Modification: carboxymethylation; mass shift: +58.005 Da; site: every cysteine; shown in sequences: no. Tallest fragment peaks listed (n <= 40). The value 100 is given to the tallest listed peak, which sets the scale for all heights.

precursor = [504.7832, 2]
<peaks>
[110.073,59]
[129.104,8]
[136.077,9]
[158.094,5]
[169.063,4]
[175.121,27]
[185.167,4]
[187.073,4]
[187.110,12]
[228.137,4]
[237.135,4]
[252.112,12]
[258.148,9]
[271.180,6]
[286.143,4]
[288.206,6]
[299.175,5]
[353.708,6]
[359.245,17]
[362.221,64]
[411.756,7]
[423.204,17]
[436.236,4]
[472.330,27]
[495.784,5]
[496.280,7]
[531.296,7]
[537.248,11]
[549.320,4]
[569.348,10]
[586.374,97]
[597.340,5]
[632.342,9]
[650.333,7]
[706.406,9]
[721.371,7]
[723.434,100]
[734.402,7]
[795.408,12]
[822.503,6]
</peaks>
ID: (+27.99)-SAVHNLALR
How sure: 80%
Runners-up: S(+27.99)AVHNLALR, probability 5%
The site of the modification is ambiguous.
Annotated peaks, taking the likeliest candidate:
Imm-H: 110.073
y1-17: 158.094
b2-18: 169.063
y1: 175.121
b2: 187.073
NL internal: 228.137
VH internal: 237.135
HN internal: 252.112
a3: 258.148
y2-17: 271.180
b3: 286.143
y2: 288.206
NLA internal: 299.175
y6-17(2+): 353.708
y3: 359.245
y6(2+): 362.221
y7(2+): 411.756
b4: 423.204
HNLA internal: 436.236
y4: 472.330
p-18(2+): 495.784
p-17(2+): 496.280
b5: 537.248
y5-17: 569.348
y5: 586.374
b6: 650.333
y6-17: 706.406
b7: 721.371
y6: 723.434
y7: 822.503

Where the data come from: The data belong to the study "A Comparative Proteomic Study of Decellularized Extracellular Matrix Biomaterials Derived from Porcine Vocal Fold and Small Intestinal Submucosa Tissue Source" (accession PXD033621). Material from Sus scrofa was analysed. Sample conditions: material: small intestinal submucosa; treatment: decellularized (commercial). Digest: trypsin. The data come from Orbitrap Fusion.